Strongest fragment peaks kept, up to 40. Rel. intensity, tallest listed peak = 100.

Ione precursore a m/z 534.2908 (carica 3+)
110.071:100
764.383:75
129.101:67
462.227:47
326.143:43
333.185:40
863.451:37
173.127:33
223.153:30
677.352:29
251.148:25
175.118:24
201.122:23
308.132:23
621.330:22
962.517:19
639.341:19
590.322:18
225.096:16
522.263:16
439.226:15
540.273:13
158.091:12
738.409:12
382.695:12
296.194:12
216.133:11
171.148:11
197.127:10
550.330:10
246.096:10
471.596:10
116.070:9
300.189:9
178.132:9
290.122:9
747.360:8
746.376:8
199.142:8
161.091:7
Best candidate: TSHITVVVSSKEGTR, probability 99%
Share of listed intensity explained: 85%
Bond coverage: 12 of 14
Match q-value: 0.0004
Protein: Large ribosomal subunit protein uL22 (rplV, Q9L0D5)
Location: 101-115
Protein's organism: Streptomyces coelicolor
Observed mass: 1599.851 Da
Ion assignments: immonium H at 110.071; y1-NH3 at 158.091; a2 at 161.091; int. VV-CO at 171.148; int. TV-CO at 173.127; y1 at 175.118; int. VV at 199.142; int. TV at 201.122; int. SK at 216.133; int. HI-CO at 223.153; int. SH at 225.096; int. HI at 251.148; int. TVV at 300.189; b3-H2O at 308.132; b3 at 326.143; y3 at 333.185; y7 2+ at 382.695; b4 at 439.226; y4 at 462.227; y13 3+ at 471.596; b5-H2O at 522.263; b5 at 540.273; y5 at 590.322; b6-H2O at 621.330; b6 at 639.341; y6 at 677.352; b7 at 738.409; y7-H2O at 746.376; y7-NH3 at 747.360; y7 at 764.383; y8 at 863.451; y9 at 962.517

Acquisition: Sample origin: Streptomyces coelicolor A3(2). Sample details: strain: A3(2); material: 70S ribosome fraction; genotype: wblC deletion mutant; treatment: tetracycline; dose: 0.25 µg/ml; time: 2 h. The digestion used trypsin. Instrument and fragmentation method: Q Exactive, HCD.